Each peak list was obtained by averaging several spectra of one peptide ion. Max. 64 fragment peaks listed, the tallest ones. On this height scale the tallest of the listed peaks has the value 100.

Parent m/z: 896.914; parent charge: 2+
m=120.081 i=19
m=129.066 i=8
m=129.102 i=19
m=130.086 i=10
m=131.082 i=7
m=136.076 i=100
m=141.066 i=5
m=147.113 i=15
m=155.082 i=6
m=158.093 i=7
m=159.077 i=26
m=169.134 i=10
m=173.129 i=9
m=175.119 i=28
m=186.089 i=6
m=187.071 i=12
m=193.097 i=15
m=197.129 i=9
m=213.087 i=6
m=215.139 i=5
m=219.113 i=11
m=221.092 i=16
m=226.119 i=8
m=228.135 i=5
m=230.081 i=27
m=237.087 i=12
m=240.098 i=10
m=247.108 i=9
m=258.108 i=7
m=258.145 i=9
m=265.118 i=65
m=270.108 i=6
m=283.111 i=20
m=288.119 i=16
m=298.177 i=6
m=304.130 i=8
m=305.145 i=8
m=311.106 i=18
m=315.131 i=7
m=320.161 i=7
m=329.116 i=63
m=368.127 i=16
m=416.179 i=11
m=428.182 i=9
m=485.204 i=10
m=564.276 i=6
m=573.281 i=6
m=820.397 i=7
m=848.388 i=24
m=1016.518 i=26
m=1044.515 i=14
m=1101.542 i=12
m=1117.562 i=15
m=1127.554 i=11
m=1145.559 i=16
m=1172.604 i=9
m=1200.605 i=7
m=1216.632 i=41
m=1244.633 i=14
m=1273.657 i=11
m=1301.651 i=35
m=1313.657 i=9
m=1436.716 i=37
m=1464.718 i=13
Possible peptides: {"TGEQFERPVTVGYM(ox)Y": 0.99}
Elemental formula: C80H117N19O26S
Theoretical neutral mass: 1791.8138 Da
Matched intensity: 68%
Protein: DNA-directed RNA polymerase subunit beta (rpoB, P0A8V2)
Organism: Escherichia coli
Order not shown by the fragments: T1-G2, F5-E6, P8-V9, M14-Y15
Peak annotations:
- imm F, 120.081
- a2, 131.082
- imm Y, 136.076
- b2-H2O, 141.066
- b2, 159.077
- internal TVG, 258.145
- y2-CH4SO, 265.118
- b3-H2O, 270.108
- b3, 288.119
- internal PVT, 298.177
- y2-H2O, 311.106
- internal GEQ, 315.131
- internal VGY, 320.161
- y2, 329.116
- internal GYM(ox), 368.127
- b4, 416.179
- y3-CH4SO, 428.182
- y4-CH4SO, 485.204
- b10-H2O 2+, 564.276
- b10 2+, 573.281
- a7, 820.397
- b7, 848.388
- a9, 1016.518
- b9, 1044.515
- y9, 1101.542
- a10, 1117.562
- b10-H2O, 1127.554
- b10, 1145.559
- a11, 1216.632
- b11, 1244.633
- a12, 1273.657
- b12, 1301.651
- y11-CH4SO, 1313.657
- a13, 1436.716
- b13, 1464.718

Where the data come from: Source species: Escherichia coli. Method used for fragmentation: HCD.